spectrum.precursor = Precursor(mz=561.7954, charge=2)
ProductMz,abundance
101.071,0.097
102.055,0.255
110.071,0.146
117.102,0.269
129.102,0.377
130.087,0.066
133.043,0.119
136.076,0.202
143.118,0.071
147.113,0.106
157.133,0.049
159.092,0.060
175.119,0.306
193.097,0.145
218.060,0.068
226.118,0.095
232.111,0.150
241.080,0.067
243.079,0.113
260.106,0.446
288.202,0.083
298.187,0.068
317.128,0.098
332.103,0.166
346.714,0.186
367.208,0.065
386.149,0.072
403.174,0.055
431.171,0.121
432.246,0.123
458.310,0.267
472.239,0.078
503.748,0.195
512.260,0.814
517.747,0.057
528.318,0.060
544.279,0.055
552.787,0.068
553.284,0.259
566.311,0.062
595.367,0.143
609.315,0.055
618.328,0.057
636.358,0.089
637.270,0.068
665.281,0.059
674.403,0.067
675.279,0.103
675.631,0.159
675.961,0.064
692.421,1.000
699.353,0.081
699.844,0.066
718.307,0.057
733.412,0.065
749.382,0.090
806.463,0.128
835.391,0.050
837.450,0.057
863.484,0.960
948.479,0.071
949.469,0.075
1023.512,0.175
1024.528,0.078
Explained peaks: 175.12: y(1)+ +R | 288.20: y(2)+ +I | 458.31: y(4)+ +GL | 595.37: y(5)+ +H | 298.19: y(5)++ | 692.42: y(6)+ +P | 346.71: y(6)++ | 806.46: y(7)+ +N | 863.48: y(8)+ +G | 432.25: y(8)++ | 1023.51: y(9)+ +C[Carbamidomethyl] | 512.26: y(9)++ | 260.11: b(2)+ +VC[Carbamidomethyl] | 317.13: b(3)+ +G | 431.17: b(4)+ +N | 665.28: b(6)+ +PH | 835.39: b(8)+ +GL | 948.48: b(9)+ +I | 503.75: y(9)-NH3++ | 232.11: a(2)+ | 403.17: a(4)+ | 552.79: p-H2O++ | 553.28: p-NH3++ | 218.06: internal C[Carbamidomethyl]G | 332.10: internal C[Carbamidomethyl]GN | 110.07: H immonium | 133.04: C(cam) immonium
Top candidate: VC[Carbamidomethyl]GNPHGLIR
Probability correct: 0.99
Alternative assignments: none found
Modified residues: carbamidomethylation on C2 | Cleavages seen: 8 of 9 | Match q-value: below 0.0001 | Order not shown by the fragments: G7-L8

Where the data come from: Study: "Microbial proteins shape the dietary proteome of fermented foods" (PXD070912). Metaproteomic survey of 17 fermented foods, each analysed in triplicate, to measure how much microbial protein contributes to the food proteome. This subset holds three tempeh runs. Cleaved with trypsin. Acquisition details: instrument Orbitrap Exploris 480, fragmentation HCD.